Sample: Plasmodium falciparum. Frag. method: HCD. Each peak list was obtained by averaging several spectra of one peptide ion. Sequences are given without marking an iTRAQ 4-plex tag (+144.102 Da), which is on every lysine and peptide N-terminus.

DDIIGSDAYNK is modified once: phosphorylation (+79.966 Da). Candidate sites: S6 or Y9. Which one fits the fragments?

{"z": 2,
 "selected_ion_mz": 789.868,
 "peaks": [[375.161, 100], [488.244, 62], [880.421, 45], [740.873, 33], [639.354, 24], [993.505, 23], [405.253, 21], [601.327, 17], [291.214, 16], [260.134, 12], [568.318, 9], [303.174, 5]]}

The answer is S6, corresponding to DDIIGS[+79.9663]DAYNK. Placement on S6 fits y3 at 568.318 and y4 at 639.354; placement on Y9 does not.

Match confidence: 0.99
Peaks accounted for: 260.13 = b1; 291.21 = y1; 375.16 = b2; 405.25 = y2; 488.24 = b3; 568.32 = y3; 601.33 = b4; 639.35 = y4; 740.87 = prec-H3PO4 2+; 880.42 = y7-H3PO4; 993.51 = y8-H3PO4